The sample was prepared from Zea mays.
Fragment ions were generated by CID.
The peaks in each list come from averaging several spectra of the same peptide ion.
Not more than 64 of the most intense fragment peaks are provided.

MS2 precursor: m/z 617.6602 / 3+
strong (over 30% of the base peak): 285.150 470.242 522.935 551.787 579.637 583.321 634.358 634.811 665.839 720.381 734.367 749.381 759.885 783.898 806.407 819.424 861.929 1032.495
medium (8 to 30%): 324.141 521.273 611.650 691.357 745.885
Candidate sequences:
* GGVAVHLDGPEVHIHWK [0.99]
Monoisotopic mass: 1849.9588 Da
Matched intensity: 92%
Stretches of unproven order: P10-E11, W16-K17
Marked peaks: 470.24: y3, 583.32: y4, 720.38: y5, 551.79: y9^2, 665.84: y11^2, 734.37: y12^2, 783.90: y13^2, 819.42: y14^2, 579.64: y15^3, 285.15: b4, 521.27: b6, 634.36: b7, 749.38: b8, 806.41: b9, 1032.50: b11, 634.81: b13^2, 691.36: b14^2, 759.89: b15^2, 611.65: p-H2O^3, 324.14: int(HW)